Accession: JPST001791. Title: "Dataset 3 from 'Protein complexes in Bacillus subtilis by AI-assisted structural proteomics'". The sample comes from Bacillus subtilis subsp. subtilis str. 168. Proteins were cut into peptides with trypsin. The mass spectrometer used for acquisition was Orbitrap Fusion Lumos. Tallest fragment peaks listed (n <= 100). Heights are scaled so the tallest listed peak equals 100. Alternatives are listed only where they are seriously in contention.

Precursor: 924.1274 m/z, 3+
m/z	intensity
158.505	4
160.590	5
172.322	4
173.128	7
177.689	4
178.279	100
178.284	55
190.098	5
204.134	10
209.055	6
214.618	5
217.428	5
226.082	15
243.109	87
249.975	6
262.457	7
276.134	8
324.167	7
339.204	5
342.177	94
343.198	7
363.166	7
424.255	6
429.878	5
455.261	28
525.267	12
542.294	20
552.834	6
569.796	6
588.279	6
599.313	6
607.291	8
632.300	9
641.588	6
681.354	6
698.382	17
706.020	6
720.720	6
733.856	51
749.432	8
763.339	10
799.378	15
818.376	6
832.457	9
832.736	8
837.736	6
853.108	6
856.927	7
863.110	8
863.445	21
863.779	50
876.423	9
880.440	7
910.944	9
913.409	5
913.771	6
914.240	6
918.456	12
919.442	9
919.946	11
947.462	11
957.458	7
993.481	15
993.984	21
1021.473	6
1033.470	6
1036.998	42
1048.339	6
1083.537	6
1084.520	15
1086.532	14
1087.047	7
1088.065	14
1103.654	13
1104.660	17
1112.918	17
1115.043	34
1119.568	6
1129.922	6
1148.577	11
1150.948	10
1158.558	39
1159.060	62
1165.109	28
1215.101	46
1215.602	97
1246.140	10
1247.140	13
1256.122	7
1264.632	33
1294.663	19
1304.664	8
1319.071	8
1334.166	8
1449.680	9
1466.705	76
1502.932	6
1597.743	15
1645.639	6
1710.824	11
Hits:
1. NQVLSGVSFQLMPGEVHALMGENGAGK: 0.99
Modifications: none; Formula: C119H192N34O38S2; Calculated monoisotopic mass: 2769.3578 Da; Precursor mass error: +0.9 ppm; Cleavages seen: 17 of 26; Protein match: Ribose import ATP-binding protein RbsA (rbsA, P36947); Protein positions: 15-41; Protein's organism: Bacillus subtilis; Order taken from the database: N1-Q2, P13-V16, G21-A25, G26-K27
Ion assignments: y2 204.134, b2-NH3 226.082, b2 243.109, int FQ 276.134, b3-H2O 324.167, b3 342.177, int SFQ 363.166, b4 455.261, b5-NH3 525.267, b5 542.294, b6 599.313, y7 632.300, b7-NH3 681.354, b7 698.382, y15++ 733.856, y8 763.339, y16++ 799.378, y9 876.423, y18-H2O++ 910.944, p-NH3+++ 918.456, y18++ 919.946, y10 947.462, y19++ 993.481, y19++ iso1 993.984, y20++ 1036.998, y11 1084.520, y21++ 1086.532, y22++ 1115.043, y23++ 1158.558, y23++ iso1 1159.060, y24++ 1215.101, y24++ iso1 1215.602, y25-NH3++ 1256.122, y25++ 1264.632, b12 1304.664, y15-NH3 1449.680, y15 1466.705, y16 1597.743, y17 1710.824